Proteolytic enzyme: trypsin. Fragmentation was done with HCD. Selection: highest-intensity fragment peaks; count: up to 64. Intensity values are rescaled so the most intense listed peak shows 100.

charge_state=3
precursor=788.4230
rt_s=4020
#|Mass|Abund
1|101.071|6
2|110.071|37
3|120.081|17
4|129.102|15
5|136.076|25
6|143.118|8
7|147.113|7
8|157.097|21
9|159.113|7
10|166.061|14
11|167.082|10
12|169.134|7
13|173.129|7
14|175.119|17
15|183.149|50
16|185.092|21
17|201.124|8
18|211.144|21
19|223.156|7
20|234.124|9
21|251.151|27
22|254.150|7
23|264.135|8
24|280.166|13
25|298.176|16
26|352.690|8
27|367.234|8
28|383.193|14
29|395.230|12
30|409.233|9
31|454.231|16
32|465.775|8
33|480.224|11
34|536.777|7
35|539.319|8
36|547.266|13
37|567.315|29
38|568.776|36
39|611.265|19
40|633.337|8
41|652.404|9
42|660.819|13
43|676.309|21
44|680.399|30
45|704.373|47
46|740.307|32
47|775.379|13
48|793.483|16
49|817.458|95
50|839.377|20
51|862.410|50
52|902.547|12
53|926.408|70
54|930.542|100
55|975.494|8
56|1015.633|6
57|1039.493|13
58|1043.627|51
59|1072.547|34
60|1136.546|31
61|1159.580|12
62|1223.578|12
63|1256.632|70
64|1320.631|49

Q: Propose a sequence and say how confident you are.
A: IHPGVEALLLPSPISVEMSAM[+15.9949]R (good); alternatively IHPGVEALLLPSPISVEM[+15.9949]SAMR (speculative)

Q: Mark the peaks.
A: 930.542: b9, 817.458: b8, 926.408: y8, 1256.632: y12-64, 1043.627: b10, 862.410: y8-64, 183.149: internal-LP-28, 1320.631: y12, 704.373: b7, 110.071: imm. H, 568.776: y10^2, 1072.547: y10-64, 740.307: y6, 1136.546: y10, 567.315: internal-PGVEAL, 251.151: b2, 211.144: internal-LP, 676.309: y6-64, 185.092: internal-PS, 157.097: internal-GV, 839.377: y7, 611.265: y5, 175.119: y1, 298.176: internal-LPS, 454.231: internal-PGVEA, 129.102: internal-GV-28, 383.193: internal-PGVE, 775.379: y7-64, 1039.493: y9, 547.266: y5-64, 280.166: internal-LPS-18, 660.819: y12^2, 902.547: a9, 395.230: internal-LPSP, 1159.580: y11-64, 1223.578: y11, 480.224: y4, 167.082: internal-PS-18, 409.233: b8^2, 352.690: b7^2, 975.494: y9-64, 633.337: b6, 465.775: b9^2, 201.124: internal-IS, 536.777: y10-64^2, 223.156: a2, 254.150: internal-PGV, 173.129: internal-IS-28, 1015.633: a10

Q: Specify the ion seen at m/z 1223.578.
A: m/z 1223.578 is assigned as y11, that is, the last 11 residues (SPISVEMSAMR), charge 1+.

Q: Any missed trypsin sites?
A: No missed sites.